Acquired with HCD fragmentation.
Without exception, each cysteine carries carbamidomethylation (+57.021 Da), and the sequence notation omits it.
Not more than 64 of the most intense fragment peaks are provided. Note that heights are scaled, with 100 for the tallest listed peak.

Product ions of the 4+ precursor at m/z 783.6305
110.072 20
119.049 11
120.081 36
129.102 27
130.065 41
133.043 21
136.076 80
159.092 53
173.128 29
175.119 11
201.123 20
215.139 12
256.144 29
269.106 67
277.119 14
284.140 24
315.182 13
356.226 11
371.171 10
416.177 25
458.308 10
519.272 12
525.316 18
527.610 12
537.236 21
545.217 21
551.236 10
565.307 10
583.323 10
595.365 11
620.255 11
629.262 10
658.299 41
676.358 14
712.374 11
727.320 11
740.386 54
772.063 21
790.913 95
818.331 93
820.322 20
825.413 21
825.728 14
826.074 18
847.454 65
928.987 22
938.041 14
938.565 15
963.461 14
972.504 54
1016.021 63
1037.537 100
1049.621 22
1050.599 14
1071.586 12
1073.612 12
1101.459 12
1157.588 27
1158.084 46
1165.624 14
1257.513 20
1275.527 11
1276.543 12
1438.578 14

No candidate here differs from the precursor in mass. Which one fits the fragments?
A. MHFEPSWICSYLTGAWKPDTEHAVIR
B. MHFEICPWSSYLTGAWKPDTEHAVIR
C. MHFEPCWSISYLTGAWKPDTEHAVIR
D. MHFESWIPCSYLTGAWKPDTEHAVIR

B, which is MHFEICPWSSYLTGAWKPDTEHAVIR. Matched fragment ions of the b and y series: 20 for A, 28 for B, 20 for C and 23 for D.

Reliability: high, 99%
Peak identities: 175.119 [y1], 458.308 [y4], 595.365 [y5], 1037.537 [y9], 519.272 [y9++], 1165.624 [y10], 583.323 [y10++], 676.358 [y11++], 740.386 [y13++], 790.913 [y14++], 527.610 [y14+++], 847.454 [y15++], 565.307 [y15+++], 928.987 [y16++], 972.504 [y17++], 1016.021 [y18++], 1157.588 [y20++], 772.063 [y20+++], 825.413 [y21+++], 269.106 [b2], 416.177 [b3], 545.217 [b4], 658.299 [b5], 818.331 [b6], 1101.459 [b8], 551.236 [b8++], 1275.527 [b10], 1438.578 [b11], 1257.513 [b10-H2O], 629.262 [b10-H2O++], 215.139 [internal-LT], 256.144 [internal-PW-CO], 277.119 [internal-FE], 284.140 [internal-PW], 315.182 [internal-WK], 371.171 [internal-PWS], 110.072 [imm. H], 120.081 [imm. F], 133.043 [imm. C(cam)], 136.076 [imm. Y], 159.092 [imm. W], 1158.084 [y20++ isotope]